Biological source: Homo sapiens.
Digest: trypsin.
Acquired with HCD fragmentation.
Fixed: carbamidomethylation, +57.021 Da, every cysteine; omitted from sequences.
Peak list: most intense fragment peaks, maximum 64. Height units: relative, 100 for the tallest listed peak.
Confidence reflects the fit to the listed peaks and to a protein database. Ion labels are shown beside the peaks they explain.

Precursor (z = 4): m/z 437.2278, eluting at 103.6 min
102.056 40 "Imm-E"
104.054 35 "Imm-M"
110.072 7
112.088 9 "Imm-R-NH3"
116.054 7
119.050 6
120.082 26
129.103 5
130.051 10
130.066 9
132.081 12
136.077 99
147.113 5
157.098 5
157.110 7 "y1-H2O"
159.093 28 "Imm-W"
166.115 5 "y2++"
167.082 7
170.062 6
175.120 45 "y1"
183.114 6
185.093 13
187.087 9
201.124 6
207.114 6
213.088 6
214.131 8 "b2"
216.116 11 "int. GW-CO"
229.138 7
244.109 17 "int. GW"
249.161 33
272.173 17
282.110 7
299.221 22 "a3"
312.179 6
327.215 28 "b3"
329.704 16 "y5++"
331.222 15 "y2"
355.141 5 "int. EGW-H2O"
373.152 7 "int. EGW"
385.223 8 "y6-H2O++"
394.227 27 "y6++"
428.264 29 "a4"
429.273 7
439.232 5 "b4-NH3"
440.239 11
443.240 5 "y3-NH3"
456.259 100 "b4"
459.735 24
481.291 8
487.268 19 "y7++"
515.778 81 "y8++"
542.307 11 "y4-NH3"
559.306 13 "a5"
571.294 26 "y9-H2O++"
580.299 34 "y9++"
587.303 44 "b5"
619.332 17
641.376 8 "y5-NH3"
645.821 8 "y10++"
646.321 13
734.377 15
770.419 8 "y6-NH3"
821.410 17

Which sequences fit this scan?
RGLEMEGWEVVERR
Match confidence: very high

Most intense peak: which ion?
For m/z 456.259, the assignment is b4: the first 4 residues (RGLE), charge 1+.

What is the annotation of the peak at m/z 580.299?
The peak at m/z 580.299 comes from y9++, that is, the last 9 residues (EGWEVVERR), charge 2+.